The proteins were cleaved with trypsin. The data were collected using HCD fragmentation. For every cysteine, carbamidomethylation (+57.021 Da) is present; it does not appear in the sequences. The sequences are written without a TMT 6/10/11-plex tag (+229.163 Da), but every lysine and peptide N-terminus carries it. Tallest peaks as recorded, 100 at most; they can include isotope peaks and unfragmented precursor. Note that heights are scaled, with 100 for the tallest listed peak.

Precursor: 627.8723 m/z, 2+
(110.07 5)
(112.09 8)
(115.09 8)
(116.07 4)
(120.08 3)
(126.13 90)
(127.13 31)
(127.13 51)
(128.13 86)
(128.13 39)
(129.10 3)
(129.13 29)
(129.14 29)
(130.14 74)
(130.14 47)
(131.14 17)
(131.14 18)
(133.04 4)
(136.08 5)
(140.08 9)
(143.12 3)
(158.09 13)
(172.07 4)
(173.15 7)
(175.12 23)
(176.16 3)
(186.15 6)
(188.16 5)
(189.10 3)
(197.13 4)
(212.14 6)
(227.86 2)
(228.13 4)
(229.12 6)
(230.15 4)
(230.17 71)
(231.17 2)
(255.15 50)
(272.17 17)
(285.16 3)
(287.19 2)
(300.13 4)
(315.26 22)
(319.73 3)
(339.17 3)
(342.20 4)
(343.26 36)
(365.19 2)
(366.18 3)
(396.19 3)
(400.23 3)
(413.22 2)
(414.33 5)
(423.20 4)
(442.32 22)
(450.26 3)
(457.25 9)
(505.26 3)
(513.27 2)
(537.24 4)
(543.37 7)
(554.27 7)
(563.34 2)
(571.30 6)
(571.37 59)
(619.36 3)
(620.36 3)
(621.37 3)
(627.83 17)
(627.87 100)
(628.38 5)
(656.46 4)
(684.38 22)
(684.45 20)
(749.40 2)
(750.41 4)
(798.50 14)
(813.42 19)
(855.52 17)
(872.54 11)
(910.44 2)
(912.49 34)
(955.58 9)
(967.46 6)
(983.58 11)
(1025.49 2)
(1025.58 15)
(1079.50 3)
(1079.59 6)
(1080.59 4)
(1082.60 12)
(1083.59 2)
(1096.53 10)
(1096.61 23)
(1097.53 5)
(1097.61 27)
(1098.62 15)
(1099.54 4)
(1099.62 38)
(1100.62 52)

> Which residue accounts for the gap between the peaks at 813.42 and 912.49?
They sit 99.07 apart, and that matches valine (V) (residue mass 99.07).

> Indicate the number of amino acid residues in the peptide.
The peptide is 9 residues long.

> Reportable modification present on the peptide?
No modification to report.

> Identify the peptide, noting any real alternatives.
LVEINGQPR
Confidence: 99%

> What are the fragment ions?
[(175.12, "y1+"), (272.17, "y2+"), (400.23, "y3+"), (457.25, "y4+"), (571.30, "y5+"), (684.38, "y6+"), (813.42, "y7+"), (912.49, "y8+"), (343.26, "b1+"), (442.32, "b2+"), (571.37, "b3+"), (684.45, "b4+"), (798.50, "b5+"), (855.52, "b6+"), (983.58, "b7+"), (158.09, "y1-NH3+"), (255.15, "y2-NH3+"), (554.27, "y5-NH3+"), (315.26, "a1+"), (414.33, "a2+"), (543.37, "a3+"), (656.46, "a4+"), (955.58, "a7+"), (619.36, "precursor-NH3++"), (627.87, "precursor++"), (172.07, "int NG"), (228.13, "int IN"), (229.12, "int VE"), (285.16, "int ING"), (300.13, "int NGQ"), (342.20, "int VEI"), (413.22, "int INGQ"), (112.09, "imm. R-NH3"), (230.17, "cleaved tag"), (126.13, "reporter ion"), (127.13, "reporter ion"), (127.13, "reporter ion"), (128.13, "reporter ion"), (128.13, "reporter ion"), (129.13, "reporter ion"), (129.14, "reporter ion"), (130.14, "reporter ion"), (130.14, "reporter ion"), (131.14, "reporter ion"), (131.14, "reporter ion"), (231.17, "cleaved tag 13C"), (628.38, "precursor++ 13C")]

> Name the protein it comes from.
Nicotinate phosphoribosyltransferase (Naprt, Q9VQX4), residues 408 to 416.

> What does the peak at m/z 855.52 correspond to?
For m/z 855.52, the assignment is b6+: the first 6 residues (LVEING), charge 1+.

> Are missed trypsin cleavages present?
None were missed.

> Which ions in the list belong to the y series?
y1, y2, y3, y4, y5, y6, y7 and y8.